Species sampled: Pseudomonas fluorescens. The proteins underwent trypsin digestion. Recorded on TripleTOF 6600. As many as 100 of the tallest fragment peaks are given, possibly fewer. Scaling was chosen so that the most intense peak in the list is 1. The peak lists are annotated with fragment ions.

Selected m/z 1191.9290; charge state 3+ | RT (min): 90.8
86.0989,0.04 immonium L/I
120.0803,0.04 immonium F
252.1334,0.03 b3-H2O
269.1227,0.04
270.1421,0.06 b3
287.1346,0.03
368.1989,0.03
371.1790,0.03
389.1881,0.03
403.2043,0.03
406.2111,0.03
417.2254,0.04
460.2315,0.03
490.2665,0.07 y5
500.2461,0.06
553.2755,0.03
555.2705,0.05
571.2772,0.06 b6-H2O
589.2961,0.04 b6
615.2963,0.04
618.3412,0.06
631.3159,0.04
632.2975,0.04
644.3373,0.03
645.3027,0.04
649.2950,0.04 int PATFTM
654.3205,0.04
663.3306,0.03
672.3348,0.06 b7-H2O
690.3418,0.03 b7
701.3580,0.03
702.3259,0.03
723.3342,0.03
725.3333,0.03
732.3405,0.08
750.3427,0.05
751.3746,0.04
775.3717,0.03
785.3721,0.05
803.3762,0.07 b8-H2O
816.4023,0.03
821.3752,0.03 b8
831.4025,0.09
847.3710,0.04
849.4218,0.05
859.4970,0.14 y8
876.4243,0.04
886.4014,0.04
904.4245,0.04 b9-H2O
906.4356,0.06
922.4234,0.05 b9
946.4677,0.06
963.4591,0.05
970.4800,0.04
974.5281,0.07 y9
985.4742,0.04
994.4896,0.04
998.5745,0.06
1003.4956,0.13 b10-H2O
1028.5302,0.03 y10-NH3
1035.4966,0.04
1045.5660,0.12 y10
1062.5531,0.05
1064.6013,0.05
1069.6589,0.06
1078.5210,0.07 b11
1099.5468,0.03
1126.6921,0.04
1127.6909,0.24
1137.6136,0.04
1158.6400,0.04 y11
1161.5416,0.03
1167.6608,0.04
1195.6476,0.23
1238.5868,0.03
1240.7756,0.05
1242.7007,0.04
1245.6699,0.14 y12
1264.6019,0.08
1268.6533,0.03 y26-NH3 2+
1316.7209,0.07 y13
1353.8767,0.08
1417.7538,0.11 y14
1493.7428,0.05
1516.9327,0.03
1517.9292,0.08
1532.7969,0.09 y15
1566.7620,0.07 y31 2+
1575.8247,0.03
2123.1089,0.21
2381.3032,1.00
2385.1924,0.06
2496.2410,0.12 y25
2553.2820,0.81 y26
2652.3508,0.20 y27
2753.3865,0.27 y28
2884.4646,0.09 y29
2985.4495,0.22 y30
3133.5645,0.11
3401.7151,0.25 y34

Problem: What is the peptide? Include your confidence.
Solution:
* TAPATFTMTVGGQATTFTGVTDTASLADQLKSNAAK, probability 99%

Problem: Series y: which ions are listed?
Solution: y5, y8, y9, y10, y11, y12, y13, y14, y15, y25, y26, y27, y28, y29, y30, y31 and y34.

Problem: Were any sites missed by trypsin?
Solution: 1; cleavage was missed after K31.

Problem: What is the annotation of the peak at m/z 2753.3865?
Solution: The peak at m/z 2753.3865 is y28: the last 28 residues (TVGGQATTFTGVTDTASLADQLKSNAAK), charge 1+.